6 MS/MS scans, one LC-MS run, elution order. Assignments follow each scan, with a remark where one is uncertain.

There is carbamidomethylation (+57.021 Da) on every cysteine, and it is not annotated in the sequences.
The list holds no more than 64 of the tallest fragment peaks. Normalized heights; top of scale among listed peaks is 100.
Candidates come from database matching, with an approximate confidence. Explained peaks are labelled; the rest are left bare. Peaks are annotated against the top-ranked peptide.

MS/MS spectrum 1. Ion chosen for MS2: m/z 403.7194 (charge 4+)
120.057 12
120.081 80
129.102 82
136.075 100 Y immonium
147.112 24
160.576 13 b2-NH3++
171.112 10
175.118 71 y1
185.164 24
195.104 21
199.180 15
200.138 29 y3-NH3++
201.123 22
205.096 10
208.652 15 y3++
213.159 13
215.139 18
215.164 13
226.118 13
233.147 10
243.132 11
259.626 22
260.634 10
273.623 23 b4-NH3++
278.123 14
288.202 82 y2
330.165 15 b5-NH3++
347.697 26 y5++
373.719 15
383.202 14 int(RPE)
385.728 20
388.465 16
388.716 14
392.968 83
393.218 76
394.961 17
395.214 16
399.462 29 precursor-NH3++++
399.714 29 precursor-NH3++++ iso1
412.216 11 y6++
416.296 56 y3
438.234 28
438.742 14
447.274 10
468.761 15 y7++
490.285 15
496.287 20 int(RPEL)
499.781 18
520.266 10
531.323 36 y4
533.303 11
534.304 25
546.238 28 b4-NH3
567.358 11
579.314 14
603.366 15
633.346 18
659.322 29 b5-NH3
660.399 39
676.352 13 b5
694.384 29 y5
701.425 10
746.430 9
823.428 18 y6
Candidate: (carb)-HRPELIEYDKLR
Match probability: 99%
Calculated monoisotopic mass: 1610.8529 Da | Bonds covered: 7 of 11

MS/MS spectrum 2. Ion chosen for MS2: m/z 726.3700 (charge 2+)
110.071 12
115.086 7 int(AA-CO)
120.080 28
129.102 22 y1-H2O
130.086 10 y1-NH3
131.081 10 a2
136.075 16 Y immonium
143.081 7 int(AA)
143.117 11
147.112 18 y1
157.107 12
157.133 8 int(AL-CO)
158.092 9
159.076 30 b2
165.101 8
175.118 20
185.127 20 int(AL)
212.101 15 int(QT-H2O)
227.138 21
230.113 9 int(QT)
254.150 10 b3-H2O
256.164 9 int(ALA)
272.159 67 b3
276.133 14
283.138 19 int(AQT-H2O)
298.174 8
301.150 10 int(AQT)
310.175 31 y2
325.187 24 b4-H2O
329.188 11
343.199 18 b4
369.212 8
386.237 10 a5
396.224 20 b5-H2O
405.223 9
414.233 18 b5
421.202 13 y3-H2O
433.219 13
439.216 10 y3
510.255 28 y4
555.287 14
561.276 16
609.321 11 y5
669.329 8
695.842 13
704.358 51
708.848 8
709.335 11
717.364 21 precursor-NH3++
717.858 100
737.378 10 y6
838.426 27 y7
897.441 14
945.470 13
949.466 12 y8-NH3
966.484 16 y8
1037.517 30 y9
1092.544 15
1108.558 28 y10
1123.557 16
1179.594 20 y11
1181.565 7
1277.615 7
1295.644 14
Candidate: SALAAAQTQVAEYK at M+1
Match probability: 90%
Calculated monoisotopic mass: 1449.7464 Da | Bonds covered: 12 of 13
Another precursor seems to contribute: RATPENYLFQGR/2 at m/z 726.37, with 175.12 = y1, 555.29 = b5, 669.33 = b6, 945.47 = b8, 1092.54 = b9, 1277.62 = b11

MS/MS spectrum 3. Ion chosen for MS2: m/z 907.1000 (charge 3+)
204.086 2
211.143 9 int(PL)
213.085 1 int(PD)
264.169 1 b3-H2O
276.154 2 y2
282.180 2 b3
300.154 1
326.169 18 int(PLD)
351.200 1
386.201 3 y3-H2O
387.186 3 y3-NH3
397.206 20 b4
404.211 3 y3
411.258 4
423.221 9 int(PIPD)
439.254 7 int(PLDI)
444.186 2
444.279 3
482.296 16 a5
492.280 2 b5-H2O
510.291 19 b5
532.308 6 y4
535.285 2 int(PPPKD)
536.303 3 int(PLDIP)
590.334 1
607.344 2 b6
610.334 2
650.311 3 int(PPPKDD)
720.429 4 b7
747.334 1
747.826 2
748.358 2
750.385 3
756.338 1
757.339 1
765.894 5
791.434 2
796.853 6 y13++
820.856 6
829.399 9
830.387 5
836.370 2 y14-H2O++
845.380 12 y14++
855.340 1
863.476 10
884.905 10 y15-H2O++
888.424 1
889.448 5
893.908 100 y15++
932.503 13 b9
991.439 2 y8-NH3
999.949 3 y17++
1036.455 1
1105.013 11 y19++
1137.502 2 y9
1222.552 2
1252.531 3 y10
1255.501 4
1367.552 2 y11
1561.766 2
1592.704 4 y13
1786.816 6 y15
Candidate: APLDIPIPDPPPKDDEMETDKQEK at M+1
Match probability: 90%
Calculated monoisotopic mass: 2717.3106 Da | Bonds covered: 14 of 23

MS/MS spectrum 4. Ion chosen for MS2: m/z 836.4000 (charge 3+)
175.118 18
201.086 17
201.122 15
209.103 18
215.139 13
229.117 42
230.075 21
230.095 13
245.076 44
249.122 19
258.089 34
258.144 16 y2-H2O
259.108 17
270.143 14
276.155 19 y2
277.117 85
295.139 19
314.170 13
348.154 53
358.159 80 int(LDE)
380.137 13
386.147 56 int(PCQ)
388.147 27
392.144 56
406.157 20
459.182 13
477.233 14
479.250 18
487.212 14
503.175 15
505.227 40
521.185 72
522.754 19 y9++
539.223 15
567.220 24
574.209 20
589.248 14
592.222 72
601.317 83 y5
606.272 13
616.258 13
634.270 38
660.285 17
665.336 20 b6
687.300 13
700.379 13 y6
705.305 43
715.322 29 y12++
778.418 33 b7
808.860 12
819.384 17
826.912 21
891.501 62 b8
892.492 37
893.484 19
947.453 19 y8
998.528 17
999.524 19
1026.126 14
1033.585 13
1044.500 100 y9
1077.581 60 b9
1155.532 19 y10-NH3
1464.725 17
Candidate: TGLQHQIIWPCQPSCVPLDEK at M+1
Match probability: 50%
Competing matches: TGLQHQIIWPCQ(deam)PSCVPLDEK (prob. 40%)
The extra dalton could be deamidation or an isotope peak.

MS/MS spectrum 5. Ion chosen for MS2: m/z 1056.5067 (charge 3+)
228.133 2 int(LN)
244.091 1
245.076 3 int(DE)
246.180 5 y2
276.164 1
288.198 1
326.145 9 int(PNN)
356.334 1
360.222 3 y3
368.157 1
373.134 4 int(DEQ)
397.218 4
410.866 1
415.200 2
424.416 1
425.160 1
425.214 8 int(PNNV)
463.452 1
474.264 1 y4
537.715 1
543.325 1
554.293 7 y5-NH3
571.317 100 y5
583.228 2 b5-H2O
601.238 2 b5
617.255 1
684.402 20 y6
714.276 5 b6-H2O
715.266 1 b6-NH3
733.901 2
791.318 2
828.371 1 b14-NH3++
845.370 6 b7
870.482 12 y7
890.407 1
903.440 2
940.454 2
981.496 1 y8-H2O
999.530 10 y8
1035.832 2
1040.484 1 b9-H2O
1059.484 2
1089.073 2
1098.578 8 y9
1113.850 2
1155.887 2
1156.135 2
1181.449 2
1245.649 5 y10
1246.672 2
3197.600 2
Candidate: EVDEQMLNVQNK(carb)NSSYFVEWIPNNVK
Match probability: 90%
Calculated monoisotopic mass: 3166.5030 Da | Bonds covered: 11 of 25

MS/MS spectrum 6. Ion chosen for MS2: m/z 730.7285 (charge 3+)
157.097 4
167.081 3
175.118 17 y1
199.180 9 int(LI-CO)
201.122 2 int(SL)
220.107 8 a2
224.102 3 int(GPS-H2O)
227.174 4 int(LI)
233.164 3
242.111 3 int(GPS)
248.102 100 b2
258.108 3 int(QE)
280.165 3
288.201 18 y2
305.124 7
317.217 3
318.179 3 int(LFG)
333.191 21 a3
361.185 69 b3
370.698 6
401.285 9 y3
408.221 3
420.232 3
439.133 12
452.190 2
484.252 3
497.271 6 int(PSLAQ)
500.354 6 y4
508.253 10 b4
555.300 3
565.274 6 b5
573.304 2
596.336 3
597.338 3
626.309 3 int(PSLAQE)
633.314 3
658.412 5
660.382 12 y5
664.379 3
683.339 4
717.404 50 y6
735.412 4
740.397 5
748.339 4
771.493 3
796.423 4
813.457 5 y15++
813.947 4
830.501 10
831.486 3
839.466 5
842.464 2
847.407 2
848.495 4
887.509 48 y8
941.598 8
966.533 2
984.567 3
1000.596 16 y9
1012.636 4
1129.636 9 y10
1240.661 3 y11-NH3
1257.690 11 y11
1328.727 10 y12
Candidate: (carb)-GFLFGPSLAQELGLGCVLIR
Match probability: 99%
Calculated monoisotopic mass: 2189.1667 Da | Bonds covered: 15 of 19

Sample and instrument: Taxon: Homo sapiens. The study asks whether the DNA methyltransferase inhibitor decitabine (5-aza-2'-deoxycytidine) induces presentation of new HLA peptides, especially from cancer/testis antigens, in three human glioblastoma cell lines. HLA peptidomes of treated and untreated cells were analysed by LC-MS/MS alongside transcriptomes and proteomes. Frag. method: HCD.